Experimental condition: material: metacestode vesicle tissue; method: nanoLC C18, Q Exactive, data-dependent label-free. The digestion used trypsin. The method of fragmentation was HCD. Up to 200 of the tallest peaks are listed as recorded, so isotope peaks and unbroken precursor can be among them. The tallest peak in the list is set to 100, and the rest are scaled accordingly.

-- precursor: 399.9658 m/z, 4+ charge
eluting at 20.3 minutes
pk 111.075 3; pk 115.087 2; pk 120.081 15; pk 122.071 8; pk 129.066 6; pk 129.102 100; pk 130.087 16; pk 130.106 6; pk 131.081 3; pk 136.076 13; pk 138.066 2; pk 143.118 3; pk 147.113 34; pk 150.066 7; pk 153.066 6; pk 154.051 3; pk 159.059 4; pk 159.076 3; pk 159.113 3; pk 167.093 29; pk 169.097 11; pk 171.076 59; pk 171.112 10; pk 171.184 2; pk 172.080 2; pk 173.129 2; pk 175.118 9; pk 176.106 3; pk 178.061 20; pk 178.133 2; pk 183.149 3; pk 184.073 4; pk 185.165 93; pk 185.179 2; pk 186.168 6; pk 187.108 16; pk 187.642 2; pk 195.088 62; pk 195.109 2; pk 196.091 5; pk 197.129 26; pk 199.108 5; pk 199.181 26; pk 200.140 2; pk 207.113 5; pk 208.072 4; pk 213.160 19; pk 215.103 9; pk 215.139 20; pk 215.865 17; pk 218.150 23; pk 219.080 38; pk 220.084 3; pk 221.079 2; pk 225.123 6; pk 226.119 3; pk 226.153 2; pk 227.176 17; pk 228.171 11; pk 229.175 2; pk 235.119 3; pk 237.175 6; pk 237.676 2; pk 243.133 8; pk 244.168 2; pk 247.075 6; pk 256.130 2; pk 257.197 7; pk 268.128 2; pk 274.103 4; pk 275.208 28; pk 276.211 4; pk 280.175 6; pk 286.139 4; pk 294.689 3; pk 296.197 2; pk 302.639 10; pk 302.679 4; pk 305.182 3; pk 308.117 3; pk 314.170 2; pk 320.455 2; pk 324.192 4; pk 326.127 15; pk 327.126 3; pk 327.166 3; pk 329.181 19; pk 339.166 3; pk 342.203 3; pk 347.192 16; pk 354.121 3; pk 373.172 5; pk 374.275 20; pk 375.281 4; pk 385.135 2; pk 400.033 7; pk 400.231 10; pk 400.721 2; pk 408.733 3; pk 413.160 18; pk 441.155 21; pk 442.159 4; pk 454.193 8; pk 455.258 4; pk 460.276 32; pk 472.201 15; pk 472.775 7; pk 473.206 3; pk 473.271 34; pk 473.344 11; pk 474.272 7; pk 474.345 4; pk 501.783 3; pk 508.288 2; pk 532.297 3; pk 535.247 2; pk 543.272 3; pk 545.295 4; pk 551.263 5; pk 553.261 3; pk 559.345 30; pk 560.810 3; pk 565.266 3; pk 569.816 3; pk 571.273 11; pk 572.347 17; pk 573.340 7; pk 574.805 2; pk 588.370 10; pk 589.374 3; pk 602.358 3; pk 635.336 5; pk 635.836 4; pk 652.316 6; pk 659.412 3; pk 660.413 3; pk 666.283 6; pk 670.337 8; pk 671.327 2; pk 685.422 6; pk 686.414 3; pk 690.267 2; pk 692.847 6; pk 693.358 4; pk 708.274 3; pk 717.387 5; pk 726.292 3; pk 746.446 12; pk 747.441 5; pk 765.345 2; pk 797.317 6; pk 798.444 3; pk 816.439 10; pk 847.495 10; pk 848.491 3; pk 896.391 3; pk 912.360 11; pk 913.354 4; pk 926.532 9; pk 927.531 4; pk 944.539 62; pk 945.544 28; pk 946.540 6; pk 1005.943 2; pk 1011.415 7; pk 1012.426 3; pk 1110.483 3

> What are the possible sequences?
LVDMGHPTSADVVKK
Probability: 99%

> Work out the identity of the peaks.
129.10: y1-H2O
130.09: y1-NH3
130.11: y1-H2O iso1
147.11: y1
185.17: a2
186.17: a2 iso1
187.64: y3^2+
213.16: b2
237.18: y4^2+
237.68: y4^2+ iso1
257.20: y2-H2O
268.13: int PTS-H2O
274.10: int SAD
275.21: y2
276.21: y2 iso1
286.14: int PTS
294.69: y5^2+
314.17: int DVV
326.13: int MGH
373.17: int SADV
374.28: y3
375.28: y3 iso1
441.16: int DMGH
442.16: int DMGH iso1
472.20: int PTSAD
472.78: y9^2+
473.21: int PTSAD iso1
473.34: y4
474.35: y4 iso1
532.30: y10-H2O^2+
560.81: y11-H2O^2+
569.82: y11^2+
571.27: int PTSADV
588.37: y5
589.37: y5 iso1
635.34: y12^2+
635.84: y12^2+ iso1
659.41: y6
660.41: y6 iso1
692.85: y13^2+
746.45: y7
847.50: y8
848.49: y8 iso1
926.53: y9-H2O
927.53: y9-H2O iso1
944.54: y9
945.54: y9 iso1
946.54: y9 iso2